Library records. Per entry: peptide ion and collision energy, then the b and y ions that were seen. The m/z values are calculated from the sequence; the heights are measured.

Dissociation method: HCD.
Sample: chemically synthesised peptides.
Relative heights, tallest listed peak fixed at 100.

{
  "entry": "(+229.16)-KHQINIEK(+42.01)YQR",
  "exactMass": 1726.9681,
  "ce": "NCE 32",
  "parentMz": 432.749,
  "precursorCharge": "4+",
  "mz": [175.119, 303.178, 312.195, 368.737, 425.758, 466.241, 482.301, 495.324, 546.822, 636.346, 765.389],
  "intensity": [44, 28, 77, 31, 100, 69, 51, 23, 23, 54, 10],
  "annotation": ["y1", "y2", "b3²⁺", "b4²⁺", "b5²⁺", "y3", "b6²⁺", "b2", "b7²⁺", "y4", "y5"]
}

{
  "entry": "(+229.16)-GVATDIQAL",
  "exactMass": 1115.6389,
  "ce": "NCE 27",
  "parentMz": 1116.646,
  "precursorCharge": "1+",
  "mz": [287.192, 331.198, 386.260, 457.297, 558.345, 673.372, 786.456, 914.514, 985.552],
  "intensity": [3, 1, 17, 19, 15, 100, 57, 64, 51],
  "annotation": ["b1", "y3", "b2", "b3", "b4", "b5", "b6", "b7", "b8"]
}

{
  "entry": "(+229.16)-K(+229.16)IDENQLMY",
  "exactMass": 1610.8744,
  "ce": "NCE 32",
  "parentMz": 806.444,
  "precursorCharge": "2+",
  "mz": [182.081, 313.122, 472.794, 529.816, 587.428, 593.845, 650.387, 700.512, 715.908, 815.539, 944.582, 1058.625, 1186.683, 1299.767],
  "intensity": [2, 3, 6, 19, 4, 100, 42, 1, 10, 6, 2, 8, 7, 2],
  "annotation": ["y1", "y2", "b4²⁺", "b5²⁺", "b1", "b6²⁺", "b7²⁺", "b2", "b8²⁺", "b3", "b4", "b5", "b6", "b7"]
}

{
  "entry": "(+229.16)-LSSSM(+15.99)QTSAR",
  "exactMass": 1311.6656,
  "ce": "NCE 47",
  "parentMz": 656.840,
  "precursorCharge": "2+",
  "mz": [175.119, 246.156, 333.188, 343.254, 430.286, 434.236, 442.201, 517.318, 562.294, 604.350],
  "intensity": [100, 20, 35, 50, 30, 10, 6, 33, 19, 59],
  "annotation": ["y1", "y2", "y3", "b1", "b2", "y4", "y8²⁺", "b3", "y5", "b4"]
}

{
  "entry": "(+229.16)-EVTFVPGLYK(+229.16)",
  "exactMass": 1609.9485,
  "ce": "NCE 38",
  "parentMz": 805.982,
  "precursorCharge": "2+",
  "mz": [359.213, 376.276, 458.281, 539.339, 559.329, 577.345, 652.423, 706.397, 709.445, 805.466, 806.497, 905.566, 959.540, 1052.634, 1072.624, 1153.682, 1252.750],
  "intensity": [23, 19, 13, 11, 21, 2, 3, 32, 4, 38, 100, 6, 2, 2, 1, 3, 2],
  "annotation": ["b1", "y1", "b2", "y2", "b3", "y8²⁺", "y3", "b4", "y4", "b5", "y5", "y6", "b7", "y7", "b8", "y8", "y9"]
}

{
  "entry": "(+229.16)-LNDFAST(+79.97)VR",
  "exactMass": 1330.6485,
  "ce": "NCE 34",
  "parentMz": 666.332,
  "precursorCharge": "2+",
  "mz": [175.119, 274.187, 343.254, 457.297, 572.324, 719.393, 760.339, 790.430, 877.462],
  "intensity": [65, 74, 28, 9, 100, 16, 3, 29, 6],
  "annotation": ["y1", "y2", "b1", "b2", "b3", "b4", "y6", "b5", "b6"]
}

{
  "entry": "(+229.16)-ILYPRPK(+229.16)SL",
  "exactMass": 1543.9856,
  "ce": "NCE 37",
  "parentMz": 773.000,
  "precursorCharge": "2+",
  "mz": [343.254, 456.338, 463.803, 545.335, 601.877, 619.402, 663.937, 673.445, 707.453, 716.454, 829.546, 872.556, 926.598, 1089.662, 1202.746],
  "intensity": [52, 48, 8, 5, 6, 30, 7, 39, 8, 100, 4, 7, 31, 26, 33],
  "annotation": ["b1", "b2", "y6²⁺", "y7²⁺", "y8²⁺", "b3", "b7²⁺", "y4", "b8²⁺", "b4", "y5", "b5", "y6", "y7", "y8"]
}

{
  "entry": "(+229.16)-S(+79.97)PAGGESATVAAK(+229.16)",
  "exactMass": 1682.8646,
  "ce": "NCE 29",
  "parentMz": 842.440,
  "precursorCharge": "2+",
  "mz": [376.276, 397.169, 447.313, 518.350, 565.258, 617.418, 622.280, 644.359, 679.301, 718.466, 789.503, 808.344, 876.535, 966.413, 1005.578, 1062.599, 1119.621, 1166.529, 1190.658, 1287.711, 1308.603],
  "intensity": [24, 100, 19, 27, 12, 9, 7, 6, 3, 12, 8, 7, 14, 1, 3, 7, 12, 1, 2, 54, 3],
  "annotation": ["y1", "b1", "y2", "y3", "b3", "y4", "b4", "y12²⁺", "b5", "y5", "y6", "b6", "y7", "b8", "y8", "y9", "y10", "b10", "y11", "y12", "b12"]
}

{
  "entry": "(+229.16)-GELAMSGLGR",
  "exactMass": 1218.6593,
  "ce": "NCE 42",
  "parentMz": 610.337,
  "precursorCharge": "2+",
  "mz": [175.119, 232.140, 287.192, 345.224, 402.246, 416.234, 489.278, 529.318, 600.355, 620.318, 691.356, 731.396, 804.440, 818.428, 875.449, 933.482, 988.534],
  "intensity": [74, 15, 21, 4, 11, 67, 12, 54, 100, 10, 10, 29, 25, 18, 30, 6, 3],
  "annotation": ["y1", "y2", "b1", "y3", "y4", "b2", "y5", "b3", "b4", "y6", "y7", "b5", "y8", "b6", "b7", "y9", "b8"]
}

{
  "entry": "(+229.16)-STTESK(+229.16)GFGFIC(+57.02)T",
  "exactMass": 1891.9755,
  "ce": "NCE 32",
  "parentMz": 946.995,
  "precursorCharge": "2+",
  "mz": [280.096, 317.202, 393.180, 418.250, 519.298, 546.819, 575.329, 648.340, 648.864, 677.374, 735.372, 750.909, 801.360, 807.451, 887.466, 1092.630, 1149.652, 1158.618, 1245.650, 1296.720, 1353.741, 1374.693, 1475.740, 1500.810, 1576.788, 1613.894],
  "intensity": [18, 13, 4, 7, 6, 14, 10, 16, 25, 28, 4, 100, 1, 86, 50, 4, 3, 2, 7, 2, 2, 2, 2, 3, 1, 1],
  "annotation": ["y2", "b1", "y3", "b2", "b3", "b6²⁺", "b7²⁺", "b4", "b8²⁺", "b9²⁺", "b5", "b10²⁺", "y7", "b11²⁺", "b12²⁺", "b6", "b7", "y8", "y9", "b8", "b9", "y10", "y11", "b10", "y12", "b11"]
}

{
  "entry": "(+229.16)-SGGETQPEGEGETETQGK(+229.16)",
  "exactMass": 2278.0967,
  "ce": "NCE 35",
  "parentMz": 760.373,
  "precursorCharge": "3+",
  "mz": [317.202, 331.705, 374.224, 376.276, 431.245, 433.297, 560.288, 561.356, 661.335, 662.403, 745.862, 789.394, 791.446, 892.494, 1015.489, 1021.536, 1072.511, 1078.558, 1201.553, 1264.622, 1387.617, 1490.717],
  "intensity": [4, 4, 3, 15, 6, 60, 26, 27, 17, 34, 7, 100, 16, 21, 19, 5, 5, 13, 12, 7, 8, 6],
  "annotation": ["b1", "y4²⁺", "b2", "y1", "b3", "y2", "b4", "y3", "b5", "y4", "y12²⁺", "b6", "y5", "y6", "b8", "y7", "b9", "y8", "b10", "y10", "b12", "y12"]
}